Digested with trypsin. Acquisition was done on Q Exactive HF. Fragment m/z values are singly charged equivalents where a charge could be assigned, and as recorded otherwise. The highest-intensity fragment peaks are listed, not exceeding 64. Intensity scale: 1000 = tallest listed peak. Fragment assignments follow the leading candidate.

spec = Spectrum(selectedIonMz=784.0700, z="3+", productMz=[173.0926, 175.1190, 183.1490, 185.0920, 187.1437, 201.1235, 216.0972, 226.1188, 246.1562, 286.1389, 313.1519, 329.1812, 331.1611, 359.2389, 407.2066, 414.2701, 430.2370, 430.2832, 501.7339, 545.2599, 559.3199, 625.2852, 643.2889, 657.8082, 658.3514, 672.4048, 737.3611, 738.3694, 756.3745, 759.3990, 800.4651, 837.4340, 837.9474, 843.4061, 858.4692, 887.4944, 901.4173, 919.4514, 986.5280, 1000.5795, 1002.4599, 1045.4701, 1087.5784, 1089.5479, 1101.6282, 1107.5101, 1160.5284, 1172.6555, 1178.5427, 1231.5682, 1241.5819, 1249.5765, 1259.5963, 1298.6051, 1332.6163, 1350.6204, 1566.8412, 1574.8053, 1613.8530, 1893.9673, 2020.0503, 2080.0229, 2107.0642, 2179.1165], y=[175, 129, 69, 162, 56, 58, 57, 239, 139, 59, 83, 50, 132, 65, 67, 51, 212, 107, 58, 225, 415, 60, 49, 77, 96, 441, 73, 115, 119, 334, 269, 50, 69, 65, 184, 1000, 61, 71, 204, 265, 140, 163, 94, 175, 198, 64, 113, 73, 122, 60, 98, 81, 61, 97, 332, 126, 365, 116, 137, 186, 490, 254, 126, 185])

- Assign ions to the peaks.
  173.0926 -> b2; 175.1190 -> y1; 185.0920 -> int. SP; 201.1235 -> int. LS; 216.0972 -> int. SQ; 226.1188 -> b3-H2O; 246.1562 -> y2; 313.1519 -> b4-H2O; 329.1812 -> int. LSQ; 331.1611 -> b4; 359.2389 -> y3; 407.2066 -> int. PATH; 430.2832 -> y4; 545.2599 -> b12-H2O++; 559.3199 -> y5; 625.2852 -> b14++; 672.4048 -> y6; 737.3611 -> b8; 800.4651 -> y7; 887.4944 -> y8; 1000.5795 -> y9; 1089.5479 -> y22++; 1101.6282 -> y10; 1107.5101 -> b12; 1160.5284 -> b13-H2O; 1172.6555 -> y11; 1178.5427 -> b13; 1231.5682 -> b14-H2O; 1249.5765 -> b14; 1332.6163 -> b15-H2O; 1350.6204 -> b15; 1613.8530 -> y16; 2020.0503 -> y20; 2107.0642 -> y21

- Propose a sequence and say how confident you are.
  ATASPATHPDGTAATLSQLEAIAR
Match confidence: 0.99

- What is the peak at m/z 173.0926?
  The ion b2 accounts for m/z 173.0926: the first 2 residues (AT), charge 1+.

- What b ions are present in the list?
  b2, b4, b8, b12, b13, b14 and b15.

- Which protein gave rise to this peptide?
  CN hydrolase domain-containing protein (BJF96_g3938, A0AA44WK02), residues 12 to 35.

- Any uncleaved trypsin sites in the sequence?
  None.